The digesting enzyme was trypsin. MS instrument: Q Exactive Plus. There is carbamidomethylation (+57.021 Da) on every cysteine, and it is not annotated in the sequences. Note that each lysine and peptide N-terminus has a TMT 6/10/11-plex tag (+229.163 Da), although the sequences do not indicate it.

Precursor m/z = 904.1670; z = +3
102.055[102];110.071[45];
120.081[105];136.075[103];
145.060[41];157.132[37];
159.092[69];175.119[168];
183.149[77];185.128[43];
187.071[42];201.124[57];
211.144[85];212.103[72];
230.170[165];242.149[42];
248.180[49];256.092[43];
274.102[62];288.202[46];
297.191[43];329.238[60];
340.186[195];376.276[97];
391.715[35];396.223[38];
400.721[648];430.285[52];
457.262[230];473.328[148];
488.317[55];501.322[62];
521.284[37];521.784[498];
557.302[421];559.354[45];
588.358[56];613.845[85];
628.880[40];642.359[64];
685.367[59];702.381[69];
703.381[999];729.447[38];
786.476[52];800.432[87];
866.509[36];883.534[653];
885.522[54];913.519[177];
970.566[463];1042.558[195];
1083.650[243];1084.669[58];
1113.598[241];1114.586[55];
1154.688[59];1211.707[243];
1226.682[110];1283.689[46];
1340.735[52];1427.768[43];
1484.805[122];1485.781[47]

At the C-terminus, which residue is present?
R (arginine).

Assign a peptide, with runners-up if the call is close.
VTASDPLEALGSEGALSPGGLASLLR
Conf.: 99%
Other contenders: none in contention

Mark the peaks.
Imm-E = 102.055; internal GS = 145.060; internal AL-CO = 157.132; y1 = 175.119; internal PL-CO = 183.149; internal AL = 185.128; internal EG = 187.071; internal LS = 201.124; internal PL = 211.144; internal PGG = 212.103; whole tag = 230.170; internal ALG = 242.149; internal ASD-H2O = 256.092; internal ASD = 274.102; y2 = 288.202; b1 = 329.238; internal PLE = 340.186; internal PGGLA = 396.223; b2 = 430.285; a3 = 473.328; y4 = 488.317; b3 = 501.322; y5 = 559.354; b4 = 588.358; b5-H2O = 685.367; b5 = 703.381; y8 = 786.476; b6 = 800.432; y9-NH3 = 866.509; y9 = 883.534; a7 = 885.522; b7 = 913.519; y10 = 970.566; b8 = 1042.558; y11 = 1083.650; b9 = 1113.598; y12 = 1154.688; y13 = 1211.707; b10 = 1226.682; b11 = 1283.689; y15 = 1427.768; y16 = 1484.805

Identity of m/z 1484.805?
Peak at m/z 1484.805, assigned y16: the last 16 residues (GSEGALSPGGLASLLR), charge 1+.

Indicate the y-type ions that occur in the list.
y1, y2, y4, y5, y8, y9, y10, y11, y12, y13, y15 and y16.

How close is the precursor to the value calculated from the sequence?
Calc. m/z 904.1657, error +1.5 ppm.